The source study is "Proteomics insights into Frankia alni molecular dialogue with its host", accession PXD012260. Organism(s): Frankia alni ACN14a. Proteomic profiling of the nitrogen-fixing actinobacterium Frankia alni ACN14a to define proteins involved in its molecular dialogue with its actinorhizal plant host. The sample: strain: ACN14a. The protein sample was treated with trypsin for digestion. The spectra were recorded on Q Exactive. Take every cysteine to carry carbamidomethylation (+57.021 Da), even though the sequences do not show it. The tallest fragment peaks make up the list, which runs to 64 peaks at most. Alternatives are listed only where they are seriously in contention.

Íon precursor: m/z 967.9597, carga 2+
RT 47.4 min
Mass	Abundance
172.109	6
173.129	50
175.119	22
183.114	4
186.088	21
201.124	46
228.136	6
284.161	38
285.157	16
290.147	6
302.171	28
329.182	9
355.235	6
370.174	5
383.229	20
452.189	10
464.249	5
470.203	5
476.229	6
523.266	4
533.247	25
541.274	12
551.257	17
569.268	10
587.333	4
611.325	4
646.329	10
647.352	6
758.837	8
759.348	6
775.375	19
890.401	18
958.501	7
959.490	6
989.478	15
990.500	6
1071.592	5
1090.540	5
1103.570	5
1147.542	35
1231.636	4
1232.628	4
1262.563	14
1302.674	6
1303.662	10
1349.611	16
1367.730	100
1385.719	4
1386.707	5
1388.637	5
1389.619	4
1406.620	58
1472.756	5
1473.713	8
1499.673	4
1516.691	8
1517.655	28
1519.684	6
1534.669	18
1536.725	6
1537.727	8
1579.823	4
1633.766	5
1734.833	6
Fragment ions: a2 = 173.129, y1 = 175.119, b2-H2O = 183.114, QG internal = 186.088, b2 = 201.124, VQ internal = 228.136, b3-H2O = 284.161, VQG internal = 285.157, y2 = 290.147, b3 = 302.171, TVQ internal = 329.182, b4-H2O = 383.229, y3 = 476.229, y4 = 533.247, y5 = 646.329, y14-H2O++ = 758.837, y6 = 775.375, y7 = 890.401, y8 = 989.478, y10 = 1147.542, y11 = 1262.563, y12 = 1349.611, y13 = 1406.620, y14-H2O = 1516.691, y14-NH3 = 1517.655, y14 = 1534.669, y15 = 1633.766
Proposed peptide: TVTVQGSDGTVDELGWDR
Probability correct: 99%
Mods: none
Elemental formula: C81H127N23O32
Mass error: +1.6 ppm
Backbone bonds with an ion: 15 of 17
From protein: FAD-dependent dehydrogenase putative signal peptide (FRAAL4295, Q0RHT6)
Residues: 107-124
Taxon: Frankia alni
Apparently also in the isolation window: SGGGGPGVPAQILEENQGLR/2 at m/z 968.50, with b7 = 470.203, b8 = 569.268, y8 = 958.501, y12 = 1367.730